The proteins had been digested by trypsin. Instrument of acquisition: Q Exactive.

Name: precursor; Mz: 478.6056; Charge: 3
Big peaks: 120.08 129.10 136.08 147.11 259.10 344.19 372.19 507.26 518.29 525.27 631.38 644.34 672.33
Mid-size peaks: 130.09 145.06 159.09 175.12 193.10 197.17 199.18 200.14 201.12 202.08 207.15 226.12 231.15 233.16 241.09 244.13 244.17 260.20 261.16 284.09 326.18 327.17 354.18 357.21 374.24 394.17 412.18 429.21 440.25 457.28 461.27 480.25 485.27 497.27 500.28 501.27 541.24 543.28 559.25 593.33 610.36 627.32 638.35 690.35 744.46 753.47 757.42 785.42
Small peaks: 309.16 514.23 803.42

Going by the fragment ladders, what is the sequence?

A precursor at m/z 478.6056 with charge 3+ means a neutral mass of 1432.795 Da.

The y ions, taken from the C-terminus, build up from water plus a proton (19.018):
y1 147.11: +128.09 = K
y2 260.20: +113.09 = L/I
y3 374.24: +114.04 = N
y4 461.27: +87.03 = S
y5 518.29: +57.02 = G
y6 631.38: +113.09 = L/I
y7 744.46: +113.08 = L/I
Subtract the last y ion from the whole peptide (MH+): 689.34 = residues left unassigned

b series, reading in from the N-terminus, initial value a proton (1.007):
b ion 543.28: +542.27 = residues left unassigned
b ion 690.35: +147.07 = F
b ion 803.42: +113.07 = L/I

So far the sequence reads [542.27]FLLGSNLK, with masses in place of the unread parts. Any L could be I.

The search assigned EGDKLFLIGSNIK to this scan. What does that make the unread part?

542.27: EGDKL, 542.270 by calculation
The peptide's calculated mass is 1432.793 Da.

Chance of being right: 0.99
Assignments:
120.08  F immonium
518.29  y5
525.27  b5-H2O
129.10  y1-H2O
631.38  y6
259.10  internal GSN
672.33  b6-H2O
147.11  y1
372.19  internal IGSN
260.20  y2
130.09  y1-NH3
374.24  y3
461.27  y4
357.21  y3-NH3
690.35  b6
202.08  internal SN
412.18  b4-H2O
233.16  internal LF-CO
543.28  b5
785.42  b7-H2O
261.16  internal LF
241.09  internal GSN-H2O
500.28  y5-H2O
284.09  b3-H2O
501.27  y5-NH3
244.13  internal DK
744.46  y7
145.06  internal GS
803.42  b7